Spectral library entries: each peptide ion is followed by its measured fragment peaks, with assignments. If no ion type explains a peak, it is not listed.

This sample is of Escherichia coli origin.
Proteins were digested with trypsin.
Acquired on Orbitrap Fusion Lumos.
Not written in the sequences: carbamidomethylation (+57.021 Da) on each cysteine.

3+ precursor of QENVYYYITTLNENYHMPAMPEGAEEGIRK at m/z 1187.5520
mz 186.124 intensity 7 = int(NV-CO)
mz 214.119 intensity 4 = int(NV)
mz 230.114 intensity 7 = a2
mz 240.098 intensity 8 = b2-H2O
mz 241.082 intensity 14 = b2-NH3
mz 244.093 intensity 4 = int(EN)
mz 258.109 intensity 19 = b2
mz 299.139 intensity 8 = int(YY-CO)
mz 327.134 intensity 10 = int(YY)
mz 343.162 intensity 5 = int(ENV)
mz 354.141 intensity 14 = b3-H2O
mz 355.125 intensity 39 = b3-NH3
mz 372.151 intensity 27 = b3
mz 377.182 intensity 5 = int(NVY)
mz 443.226 intensity 6 = a4
mz 453.210 intensity 17 = b4-H2O
mz 454.193 intensity 36 = b4-NH3
mz 471.220 intensity 18 = b4
mz 473.320 intensity 11 = y4
mz 490.197 intensity 7 = int(YYY)
mz 589.263 intensity 7 = int(VYYY)
mz 602.363 intensity 8 = y5
mz 616.273 intensity 5 = b5-H2O
mz 617.258 intensity 16 = b5-NH3
mz 634.283 intensity 7 = b5
mz 780.322 intensity 7 = b6-NH3
mz 859.464 intensity 15 = y8
mz 942.401 intensity 4 = b7-H2O
mz 1085.558 intensity 44 = y10
mz 1086.995 intensity 4 = y19^2+
mz 1194.059 intensity 4 = y21^2+
mz 1194.562 intensity 9 = y21^2+ isotope
mz 1216.600 intensity 8 = y11
mz 1244.586 intensity 10 = y22^2+
mz 1287.636 intensity 4 = y12
mz 1301.128 intensity 6 = y23^2+
mz 1301.629 intensity 11 = y23^2+ isotope
mz 1367.670 intensity 6 = y13-NH3
mz 1382.653 intensity 8 = y24^2+
mz 1383.160 intensity 17 = y24^2+ isotope
mz 1384.690 intensity 100 = y13
mz 1464.190 intensity 7 = y25^2+
mz 1464.694 intensity 17 = y25^2+ isotope
mz 1515.732 intensity 20 = y14
mz 1545.721 intensity 6 = y26^2+
mz 1546.224 intensity 14 = y26^2+ isotope
mz 1652.788 intensity 13 = y15
Reliability: firm